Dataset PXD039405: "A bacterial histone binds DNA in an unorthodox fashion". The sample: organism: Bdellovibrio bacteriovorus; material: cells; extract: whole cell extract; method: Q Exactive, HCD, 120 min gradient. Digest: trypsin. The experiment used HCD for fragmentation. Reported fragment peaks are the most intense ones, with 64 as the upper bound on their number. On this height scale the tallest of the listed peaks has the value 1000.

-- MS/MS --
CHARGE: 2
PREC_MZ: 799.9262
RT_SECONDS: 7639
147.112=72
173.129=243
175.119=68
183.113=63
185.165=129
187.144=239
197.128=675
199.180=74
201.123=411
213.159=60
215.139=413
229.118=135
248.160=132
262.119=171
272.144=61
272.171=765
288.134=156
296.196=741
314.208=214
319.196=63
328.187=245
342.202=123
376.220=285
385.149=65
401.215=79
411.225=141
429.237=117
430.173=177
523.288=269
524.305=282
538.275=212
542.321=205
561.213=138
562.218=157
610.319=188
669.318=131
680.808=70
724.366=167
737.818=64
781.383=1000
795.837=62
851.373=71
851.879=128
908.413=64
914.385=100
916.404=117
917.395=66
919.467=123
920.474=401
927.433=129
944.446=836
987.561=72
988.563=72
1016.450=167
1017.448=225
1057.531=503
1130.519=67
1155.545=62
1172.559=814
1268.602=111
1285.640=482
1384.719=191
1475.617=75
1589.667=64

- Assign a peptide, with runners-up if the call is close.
  ITVLDLYGNSFGATK [secure, 99%]

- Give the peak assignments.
  y1 (147.112); y2 (248.160); y3 (319.196); y4 (376.220); y5 (523.288); y6 (610.319); y7 (724.366); y8 (781.383); y9 (944.446); y10 (1057.531); y11 (1172.559); y12 (1285.640); y13 (1384.719); b2 (215.139); b3 (314.208); b5 (542.321); b2-18 (197.128); b3-18 (296.196); b5-18 (524.305); a2 (187.144); int. TV-28 (173.129); int. TV-18 (183.113); int. VL-28 (185.165); int. TV (201.123); int. VL (213.159); int. LD (229.118); int. VLD (328.187); int. LDL (342.202); int. TVLD (429.237)

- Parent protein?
  Uncharacterized protein (B9G79_17835, A0A1Z3NCY4, Bdellovibrio bacteriovorus), residues 655 to 669.

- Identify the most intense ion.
  Ion y8 is the peak at m/z 781.383: the last 8 residues (GNSFGATK), charge 1+.

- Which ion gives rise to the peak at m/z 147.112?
  The signal at m/z 147.112 is annotated y1: the last residue (K), charge 1+.

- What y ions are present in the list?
  y1, y2, y3, y4, y5, y6, y7, y8, y9, y10, y11, y12 and y13.